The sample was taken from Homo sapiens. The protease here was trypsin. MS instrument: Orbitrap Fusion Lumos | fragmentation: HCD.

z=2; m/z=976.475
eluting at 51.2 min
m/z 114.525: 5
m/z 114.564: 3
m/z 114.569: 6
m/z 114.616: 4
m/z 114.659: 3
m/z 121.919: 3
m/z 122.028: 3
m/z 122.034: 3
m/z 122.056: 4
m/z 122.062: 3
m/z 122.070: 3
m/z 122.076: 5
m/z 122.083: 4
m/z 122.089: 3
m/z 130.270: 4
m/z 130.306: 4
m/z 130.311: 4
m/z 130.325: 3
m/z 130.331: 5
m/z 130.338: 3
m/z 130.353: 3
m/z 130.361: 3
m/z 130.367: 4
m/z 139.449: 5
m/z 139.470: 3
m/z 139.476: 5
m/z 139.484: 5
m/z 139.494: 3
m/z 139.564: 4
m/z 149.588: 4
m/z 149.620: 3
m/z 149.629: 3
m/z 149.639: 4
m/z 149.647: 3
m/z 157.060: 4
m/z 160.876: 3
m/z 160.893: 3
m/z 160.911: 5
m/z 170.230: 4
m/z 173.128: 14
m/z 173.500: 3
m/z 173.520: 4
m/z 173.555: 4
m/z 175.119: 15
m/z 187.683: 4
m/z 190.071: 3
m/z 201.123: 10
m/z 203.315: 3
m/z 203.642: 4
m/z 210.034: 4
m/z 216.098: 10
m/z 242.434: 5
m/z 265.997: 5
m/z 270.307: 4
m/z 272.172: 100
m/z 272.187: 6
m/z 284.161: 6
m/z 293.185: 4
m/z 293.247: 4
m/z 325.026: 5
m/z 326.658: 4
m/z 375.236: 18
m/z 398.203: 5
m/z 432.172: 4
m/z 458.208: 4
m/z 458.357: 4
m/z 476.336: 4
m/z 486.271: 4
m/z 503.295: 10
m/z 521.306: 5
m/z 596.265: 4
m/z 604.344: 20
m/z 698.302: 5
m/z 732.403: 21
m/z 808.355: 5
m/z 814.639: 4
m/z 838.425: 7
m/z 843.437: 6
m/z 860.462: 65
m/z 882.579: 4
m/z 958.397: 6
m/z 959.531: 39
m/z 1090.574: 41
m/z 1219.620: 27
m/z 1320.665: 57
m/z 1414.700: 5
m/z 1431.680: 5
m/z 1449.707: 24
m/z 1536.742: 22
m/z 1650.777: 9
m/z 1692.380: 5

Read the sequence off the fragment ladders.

With a charge of 2+, the precursor at m/z 976.475 amounts to 1950.935 Da as a neutral molecule.

y-ion ladder, read starting at the C-terminus, from H2O plus a proton (19.018):
y1 175.119: +156.101 = R
y3 375.236: +200.117 = a gap that may be L/I + S, or T + V (this step gives no order)
y4 503.295: +128.059 = Q
y5 604.344: +101.049 = T
y6 732.403: +128.059 = Q
y7 860.462: +128.059 = Q
y8 959.531: +99.069 = V
y9 1090.574: +131.043 = M
y10 1219.620: +129.046 = E
y11 1320.665: +101.045 = T
y12 1449.707: +129.042 = E
y13 1536.742: +87.035 = S
y14 1650.777: +114.035 = N
Step from the final y ion to the whole peptide (MH+): 301.17 = a gap, left open

So far the sequence reads {301.17}NSETEMVQQTQ{200.117}R, with masses in place of the unread parts.

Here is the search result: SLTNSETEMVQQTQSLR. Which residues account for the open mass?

- SLT: calculated 301.164, observed 301.17
- SL: calculated 200.116, observed 200.117
The whole peptide comes to 1950.932 Da, against 1950.935 measured.

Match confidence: confident
Annotated peaks: 173.13 = a2, 175.12 = y1, 201.12 = b2, 216.10 = internal TN, 284.16 = b3-H2O, 375.24 = y3, 398.20 = b4-H2O, 432.17 = internal TNSE, 486.27 = y4-NH3, 503.30 = y4, 604.34 = y5, 732.40 = y6, 843.44 = y7-NH3, 860.46 = y7, 959.53 = y8, 1090.57 = y9, 1219.62 = y10, 1320.67 = y11, 1449.71 = y12, 1536.74 = y13, 1650.78 = y14